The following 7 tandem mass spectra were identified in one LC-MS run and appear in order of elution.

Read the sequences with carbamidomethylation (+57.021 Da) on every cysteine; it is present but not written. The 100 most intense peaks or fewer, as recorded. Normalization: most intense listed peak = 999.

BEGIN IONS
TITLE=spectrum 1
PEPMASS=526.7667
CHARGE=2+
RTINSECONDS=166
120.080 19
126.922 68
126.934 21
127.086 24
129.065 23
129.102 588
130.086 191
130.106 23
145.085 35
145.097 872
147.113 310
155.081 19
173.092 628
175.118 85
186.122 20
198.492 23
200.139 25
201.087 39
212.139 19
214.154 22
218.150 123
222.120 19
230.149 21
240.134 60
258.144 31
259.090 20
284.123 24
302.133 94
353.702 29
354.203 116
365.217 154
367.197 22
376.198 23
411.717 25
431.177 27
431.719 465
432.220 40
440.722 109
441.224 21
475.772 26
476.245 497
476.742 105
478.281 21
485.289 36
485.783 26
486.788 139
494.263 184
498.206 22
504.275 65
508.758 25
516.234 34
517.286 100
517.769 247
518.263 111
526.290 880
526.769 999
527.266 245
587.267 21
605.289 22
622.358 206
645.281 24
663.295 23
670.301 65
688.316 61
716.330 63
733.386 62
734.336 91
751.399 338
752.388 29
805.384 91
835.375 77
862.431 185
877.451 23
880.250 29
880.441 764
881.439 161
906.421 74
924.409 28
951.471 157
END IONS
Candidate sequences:
#1 TAEEKEFAK, 99%
Modifications: none
Interpreted peaks: imm. F (120.08), y1-H2O (129.10), y1-NH3 (130.09), y1-H2O 13C (130.11), a2 (145.10), y1 (147.11), b2-H2O (155.08), b2 (173.09), y2-H2O (200.14), AE internal (201.09), y2 (218.15), EK-CO internal (230.15), EK-H2O internal (240.13), EK internal (258.14), EE internal (259.09), b3-H2O (284.12), b3 (302.13), y3 (365.22), y6-H2O++ (367.20), y6++ (376.20), b4 (431.18), y7-H2O++ (431.72), y7-H2O++ 13C (432.22), y7++ (440.72), y7++ 13C (441.22), y8++ (476.25), y8++ 13C (476.74), y4 (494.26), EEKE internal (516.23), p-H2O++ (517.77), p-NH3++ (518.26), p++ (526.77), p++ 13C (527.27), y5 (622.36), b6-H2O (670.30), b6 (688.32), y6-H2O (733.39), y6 (751.40), b7 (835.38), y7-H2O (862.43), y7 (880.44), y7 13C (881.44), b8 (906.42), y8 (951.47)

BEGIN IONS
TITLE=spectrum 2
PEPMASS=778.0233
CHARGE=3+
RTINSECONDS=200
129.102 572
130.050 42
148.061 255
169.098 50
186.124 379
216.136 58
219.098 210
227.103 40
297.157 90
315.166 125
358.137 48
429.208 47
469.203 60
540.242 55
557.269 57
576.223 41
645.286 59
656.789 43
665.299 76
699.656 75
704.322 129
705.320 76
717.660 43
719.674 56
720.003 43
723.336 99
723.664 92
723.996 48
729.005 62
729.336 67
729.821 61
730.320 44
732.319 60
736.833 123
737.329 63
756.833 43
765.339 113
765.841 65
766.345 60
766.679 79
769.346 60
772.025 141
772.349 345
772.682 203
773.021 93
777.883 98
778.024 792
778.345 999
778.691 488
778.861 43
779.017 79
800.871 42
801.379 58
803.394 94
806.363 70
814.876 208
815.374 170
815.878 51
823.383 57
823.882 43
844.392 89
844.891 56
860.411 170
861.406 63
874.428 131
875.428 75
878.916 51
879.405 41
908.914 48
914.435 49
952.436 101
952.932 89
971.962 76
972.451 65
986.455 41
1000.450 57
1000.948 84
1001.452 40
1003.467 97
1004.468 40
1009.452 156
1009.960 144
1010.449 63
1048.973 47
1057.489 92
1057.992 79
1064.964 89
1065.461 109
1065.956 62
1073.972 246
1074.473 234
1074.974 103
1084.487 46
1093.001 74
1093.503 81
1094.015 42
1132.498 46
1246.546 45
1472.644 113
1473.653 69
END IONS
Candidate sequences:
#1 GKENSESKPENEEAVKADGNAE, 99%
Modifications: none
Interpreted peaks: y1-H2O (130.05), y1 (148.06), b2-NH3 (169.10), b2 (186.12), SK internal (216.14), y2 (219.10), PE internal (227.10), b3-H2O (297.16), b3 (315.17), ADGN internal (358.14), b4 (429.21), y6 (576.22), b6 (645.29), b12-NH3++ (656.79), b12++ (665.30), y7 (704.32), y7 13C (705.32), b13++ (729.82), b13++ 13C (730.32), b7 (732.32), y14++ (736.83), y14++ 13C (737.33), b14-NH3++ (756.83), b14++ (765.34), b14++ 13C (765.84), b14++ 13C2 (766.35), p-H2O+++ (772.03), p-NH3+++ (772.35), p-NH3+++ 13C (772.68), p-NH3+++ 13C2 (773.02), p+++ (778.02), y15++ (800.87), y15++ 13C (801.38), y8 (803.39), b15-NH3++ (806.36), b15++ (814.88), b15++ 13C (815.37), b15++ 13C2 (815.88), y16++ (844.39), y16++ 13C (844.89), b8 (860.41), y9 (874.43), y9 13C (875.43), b16++ (878.92), y17++ (908.91), b17++ (914.44), y18++ (952.44), y18++ 13C (952.93), b18++ (971.96), y10-NH3 (986.46), b19++ (1000.45), y19-NH3++ (1000.95), y19-NH3++ 13C (1001.45), y10 (1003.47), y10 13C (1004.47), y19++ (1009.45), y19++ 13C (1009.96), b20-NH3++ (1048.97), b20++ (1057.49), b20++ 13C (1057.99), y20-H2O++ (1064.96), y20-H2O++ 13C (1065.46), y20-H2O++ 13C2 (1065.96), y20++ (1073.97), y20++ 13C (1074.47), y20++ 13C2 (1074.97), b21-NH3++ (1084.49), b21++ (1093.00), b21++ 13C (1093.50), y11 (1132.50), y12 (1246.55), y14 (1472.64), y14 13C (1473.65)

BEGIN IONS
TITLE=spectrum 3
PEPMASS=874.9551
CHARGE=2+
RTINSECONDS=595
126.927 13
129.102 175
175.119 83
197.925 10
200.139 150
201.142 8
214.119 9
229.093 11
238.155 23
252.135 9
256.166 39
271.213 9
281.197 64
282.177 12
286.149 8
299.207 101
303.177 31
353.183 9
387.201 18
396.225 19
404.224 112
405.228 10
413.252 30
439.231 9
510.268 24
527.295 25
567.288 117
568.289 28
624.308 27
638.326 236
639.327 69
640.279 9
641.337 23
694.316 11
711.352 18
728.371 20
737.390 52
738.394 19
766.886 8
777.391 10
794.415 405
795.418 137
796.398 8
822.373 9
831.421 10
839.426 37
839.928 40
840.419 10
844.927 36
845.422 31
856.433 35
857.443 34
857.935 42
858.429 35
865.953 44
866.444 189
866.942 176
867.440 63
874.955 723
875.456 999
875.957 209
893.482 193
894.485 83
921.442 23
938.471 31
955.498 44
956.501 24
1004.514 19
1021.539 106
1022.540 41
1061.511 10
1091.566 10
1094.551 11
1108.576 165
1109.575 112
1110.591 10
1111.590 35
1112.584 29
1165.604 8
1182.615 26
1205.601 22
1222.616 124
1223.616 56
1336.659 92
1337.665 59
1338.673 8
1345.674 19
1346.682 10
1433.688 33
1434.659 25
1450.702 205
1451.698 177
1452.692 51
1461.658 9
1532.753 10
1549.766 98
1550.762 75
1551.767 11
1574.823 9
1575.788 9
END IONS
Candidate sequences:
#1 AKVNNNSQVGVAYTQR, 99%
Modifications: none
Interpreted peaks: y1 (175.12), b2 (200.14), b2 13C (201.14), VN internal (214.12), NN internal (229.09), VGV internal (256.17), a3 (271.21), b3-H2O (281.20), b3-NH3 (282.18), y2-NH3 (286.15), b3 (299.21), y2 (303.18), y3-NH3 (387.20), b4-NH3 (396.23), y3 (404.22), y3 13C (405.23), b4 (413.25), b5-NH3 (510.27), b5 (527.30), y4 (567.29), y4 13C (568.29), b6-NH3 (624.31), y5 (638.33), y5 13C (639.33), b6 (641.34), b7-NH3 (711.35), b7 (728.37), y6 (737.39), y6 13C (738.39), y14-NH3++ (766.89), y7-NH3 (777.39), y7 (794.42), y7 13C (795.42), y15++ (839.43), y15++ 13C (839.93), b8 (856.43), b8 13C (857.44), p-H2O++ (865.95), p-NH3++ (866.44), p-NH3++ 13C (866.94), p-NH3++ 13C2 (867.44), p++ (874.96), p++ 13C (875.46), p++ 13C2 (875.96), y8 (893.48), y8 13C (894.49), b9-NH3 (938.47), b9 (955.50), b9 13C (956.50), y9-NH3 (1004.51), y9 (1021.54), y9 13C (1022.54), b11-NH3 (1094.55), y10 (1108.58), y10 13C (1109.58), b11 (1111.59), b11 13C (1112.58), b12-NH3 (1165.60), b12 (1182.62), y11-NH3 (1205.60), y11 (1222.62), y11 13C (1223.62), y12 (1336.66), y12 13C (1337.67), y12 13C2 (1338.67), b13 (1345.67), b13 13C (1346.68), y13-NH3 (1433.69), y13 (1450.70), y13 13C (1451.70), y13 13C2 (1452.69), y14-NH3 (1532.75), y14 (1549.77), y14 13C (1550.76), y14 13C2 (1551.77)

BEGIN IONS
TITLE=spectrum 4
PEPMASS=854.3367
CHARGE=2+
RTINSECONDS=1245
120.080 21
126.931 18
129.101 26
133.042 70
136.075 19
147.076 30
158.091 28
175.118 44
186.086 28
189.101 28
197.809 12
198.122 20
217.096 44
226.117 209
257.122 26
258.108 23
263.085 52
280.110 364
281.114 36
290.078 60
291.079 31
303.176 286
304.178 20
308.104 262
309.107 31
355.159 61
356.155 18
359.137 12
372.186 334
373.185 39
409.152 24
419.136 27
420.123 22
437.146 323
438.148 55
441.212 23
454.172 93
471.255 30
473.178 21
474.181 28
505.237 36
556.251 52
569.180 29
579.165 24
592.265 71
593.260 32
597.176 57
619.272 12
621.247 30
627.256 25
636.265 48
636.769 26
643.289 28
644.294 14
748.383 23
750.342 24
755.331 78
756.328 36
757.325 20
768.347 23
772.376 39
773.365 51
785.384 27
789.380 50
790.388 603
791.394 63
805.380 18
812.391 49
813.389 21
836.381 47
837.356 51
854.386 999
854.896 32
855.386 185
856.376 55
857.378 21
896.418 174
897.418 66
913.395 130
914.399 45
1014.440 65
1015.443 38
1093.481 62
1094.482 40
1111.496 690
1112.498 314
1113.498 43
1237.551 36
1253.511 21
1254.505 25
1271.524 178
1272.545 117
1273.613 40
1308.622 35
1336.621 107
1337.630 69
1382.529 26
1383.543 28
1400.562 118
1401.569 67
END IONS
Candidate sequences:
#1 CFECPTGTYSSDQR, 90%
Modifications: only the fixed ones
Interpreted peaks: imm. F (120.08), a1 (133.04), imm. Y (136.08), y1-NH3 (158.09), y1 (175.12), a2 (280.11), a2 13C (281.11), EC internal (290.08), y2 (303.18), y2 13C (304.18), b2 (308.10), b2 13C (309.11), CPT internal (359.14), a3 (409.15), b3-H2O (419.14), b3 (437.15), b3 13C (438.15), y4 (505.24), y10++ (556.25), a4 (569.18), b4-H2O (579.17), y5 (592.27), b4 (597.18), y11-H2O++ (627.26), y11++ (636.27), y11++ 13C (636.77), y6 (755.33), y6 13C (756.33), y6 13C2 (757.33), y7 (856.38), y7 13C (857.38), y8 (913.40), y8 13C (914.40), y9 (1014.44), y9 13C (1015.44), y10-H2O (1093.48), y10-H2O 13C (1094.48), y10 (1111.50), y10 13C (1112.50), y10 13C2 (1113.50), y11-H2O (1253.51), y11-NH3 (1254.51), y11 (1271.52), y12-NH3 (1383.54), y12 (1400.56), y12 13C (1401.57)

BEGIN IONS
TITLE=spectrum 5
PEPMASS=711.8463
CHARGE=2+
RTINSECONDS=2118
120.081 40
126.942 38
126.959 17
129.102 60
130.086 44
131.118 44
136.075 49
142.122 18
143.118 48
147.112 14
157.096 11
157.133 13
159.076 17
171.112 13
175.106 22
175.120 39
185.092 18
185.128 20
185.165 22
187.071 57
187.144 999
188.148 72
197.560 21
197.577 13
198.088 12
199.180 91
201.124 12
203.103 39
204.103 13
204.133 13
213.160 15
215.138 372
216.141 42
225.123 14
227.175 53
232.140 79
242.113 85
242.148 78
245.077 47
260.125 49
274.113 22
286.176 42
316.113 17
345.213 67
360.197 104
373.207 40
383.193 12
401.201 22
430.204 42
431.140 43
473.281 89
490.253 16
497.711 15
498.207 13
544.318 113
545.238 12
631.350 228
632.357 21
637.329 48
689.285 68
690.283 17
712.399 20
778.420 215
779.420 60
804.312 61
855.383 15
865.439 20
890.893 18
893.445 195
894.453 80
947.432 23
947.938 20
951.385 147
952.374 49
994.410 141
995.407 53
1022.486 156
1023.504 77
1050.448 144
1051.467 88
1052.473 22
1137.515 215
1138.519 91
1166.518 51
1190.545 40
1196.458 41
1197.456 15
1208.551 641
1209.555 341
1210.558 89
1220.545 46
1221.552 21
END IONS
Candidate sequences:
#1 TIADEDFSAIQGR, 99%
Modifications: none
Interpreted peaks: imm. F (120.08), IA-CO internal (157.13), SA internal (159.08), y1 (175.12), IA internal (185.13), AD internal (187.07), a2 (187.14), a2 13C (188.15), b2 (215.14), b2 13C (216.14), y2 (232.14), IQ internal (242.15), DE internal (245.08), b3 (286.18), ADE internal (316.11), y3 (360.20), a4 (373.21), b4-H2O (383.19), b4 (401.20), ADED internal (431.14), y4 (473.28), y5 (544.32), y6 (631.35), y6 13C (632.36), y7 (778.42), y7 13C (779.42), y8 (893.45), y8 13C (894.45), y9 (1022.49), y10 (1137.52), y10 13C (1138.52), y11-H2O (1190.55), y11 (1208.55), y11 13C (1209.56), y11 13C2 (1210.56)

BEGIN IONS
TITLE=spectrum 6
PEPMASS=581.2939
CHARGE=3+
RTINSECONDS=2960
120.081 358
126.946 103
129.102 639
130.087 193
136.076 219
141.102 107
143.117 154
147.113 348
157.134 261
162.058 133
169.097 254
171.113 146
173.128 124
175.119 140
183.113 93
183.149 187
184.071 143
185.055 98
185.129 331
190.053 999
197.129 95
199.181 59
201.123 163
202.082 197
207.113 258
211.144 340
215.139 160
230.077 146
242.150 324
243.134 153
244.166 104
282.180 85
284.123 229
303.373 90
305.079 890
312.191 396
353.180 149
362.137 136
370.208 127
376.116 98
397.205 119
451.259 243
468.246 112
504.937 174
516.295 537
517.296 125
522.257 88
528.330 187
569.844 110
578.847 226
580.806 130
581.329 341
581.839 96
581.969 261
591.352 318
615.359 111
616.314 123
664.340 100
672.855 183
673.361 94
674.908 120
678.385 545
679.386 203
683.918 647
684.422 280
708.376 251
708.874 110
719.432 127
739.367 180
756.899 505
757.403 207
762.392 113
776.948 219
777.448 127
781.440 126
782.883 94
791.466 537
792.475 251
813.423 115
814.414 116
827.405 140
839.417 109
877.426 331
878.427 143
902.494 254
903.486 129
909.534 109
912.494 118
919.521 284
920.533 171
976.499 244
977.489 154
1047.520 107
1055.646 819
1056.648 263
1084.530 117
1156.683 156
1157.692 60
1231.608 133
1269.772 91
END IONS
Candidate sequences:
#1 NDPALFEKYSTLSEK, 99%
Modifications: none
Interpreted peaks: imm. F (120.08), y1-H2O (129.10), y1-NH3 (130.09), imm. Y (136.08), y1 (147.11), a2 (202.08), b2 (230.08), y13+++ (504.94), y10++ (616.31), y11++ (672.86), y11++ 13C (673.36), y12++ (708.38), y12++ 13C (708.87), y13++ (756.90), y13++ 13C (757.40), y14++ (814.41), y10 (1231.61)

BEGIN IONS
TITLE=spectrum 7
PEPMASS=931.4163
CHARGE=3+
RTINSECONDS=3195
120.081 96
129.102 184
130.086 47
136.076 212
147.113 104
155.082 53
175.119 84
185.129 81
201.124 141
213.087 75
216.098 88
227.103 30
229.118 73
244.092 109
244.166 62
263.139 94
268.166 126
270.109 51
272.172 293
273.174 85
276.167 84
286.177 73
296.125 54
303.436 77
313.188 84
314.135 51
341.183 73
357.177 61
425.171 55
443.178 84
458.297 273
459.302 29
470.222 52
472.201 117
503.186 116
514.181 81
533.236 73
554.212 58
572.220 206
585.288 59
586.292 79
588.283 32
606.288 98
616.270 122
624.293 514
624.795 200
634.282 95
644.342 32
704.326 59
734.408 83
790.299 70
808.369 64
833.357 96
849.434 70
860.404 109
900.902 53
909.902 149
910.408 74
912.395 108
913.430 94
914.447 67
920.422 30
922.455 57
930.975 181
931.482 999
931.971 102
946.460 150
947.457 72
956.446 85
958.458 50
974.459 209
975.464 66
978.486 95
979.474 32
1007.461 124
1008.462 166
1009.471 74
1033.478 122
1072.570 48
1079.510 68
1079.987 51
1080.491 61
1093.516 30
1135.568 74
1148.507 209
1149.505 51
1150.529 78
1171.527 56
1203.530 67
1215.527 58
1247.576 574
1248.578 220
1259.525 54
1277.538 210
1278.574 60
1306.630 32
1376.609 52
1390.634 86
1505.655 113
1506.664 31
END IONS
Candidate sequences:
#1 EGGYGGLPSGVPDTEEPGDEDFEPTIK, 99%
Modifications: none
Interpreted peaks: imm. F (120.08), y1-H2O (129.10), y1-NH3 (130.09), imm. Y (136.08), y1 (147.11), a3 (216.10), b3 (244.09), GLP internal (268.17), PGD internal (270.11), PDT-H2O internal (296.13), PDT internal (314.14), PSGV internal (341.18), PDTE internal (443.18), y4 (458.30), y4 13C (459.30), b6-H2O (503.19), PGDED internal (514.18), PDTEE internal (572.22), a7 (606.29), b7-H2O (616.27), y11++ (624.29), y11++ 13C (624.80), b7 (634.28), y6 (734.41), y7 (849.43), y16-H2O++ (900.90), y16++ (909.90), y16++ 13C (910.41), a11 (946.46), a11 13C (947.46), b11-H2O (956.45), b11 (974.46), b11 13C (975.46), y8 (978.49), y20++ (1079.99), y20++ 13C (1080.49), y9 (1093.52), y10 (1150.53), y11 (1247.58), y11 13C (1248.58), y12 (1376.61), y13 (1505.66), y13 13C (1506.66)

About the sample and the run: The enzyme used for digestion was trypsin. Dissociation method: HCD.